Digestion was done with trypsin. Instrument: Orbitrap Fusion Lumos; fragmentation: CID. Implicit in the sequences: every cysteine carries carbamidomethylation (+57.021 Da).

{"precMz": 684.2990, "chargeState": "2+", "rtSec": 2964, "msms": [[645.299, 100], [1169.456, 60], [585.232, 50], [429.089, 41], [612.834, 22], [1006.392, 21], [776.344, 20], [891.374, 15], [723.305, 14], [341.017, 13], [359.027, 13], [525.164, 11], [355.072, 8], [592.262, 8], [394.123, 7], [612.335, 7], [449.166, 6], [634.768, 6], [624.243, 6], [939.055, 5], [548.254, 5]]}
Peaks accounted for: 548.254 y5, 645.299 y6, 776.344 y7, 891.374 y8, 1006.392 y9, 1169.456 y10, 585.232 y10²⁺, 634.768 y11²⁺, 592.262 b5, 723.305 b6, 394.123 int YDD, 525.164 int YDDM
Leading candidate: VVYDDMPSYAAH
Match probability: 0.99
Molecular formula: C61H86N14O20S | Calculated mass: 1366.5864 Da | Error: -2.1 ppm | Explained intensity: 72% | Bond coverage: 7 of 11 | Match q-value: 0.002 | Cleavage: one end was not made by the enzyme | Residues the ladder does not order: S8-H12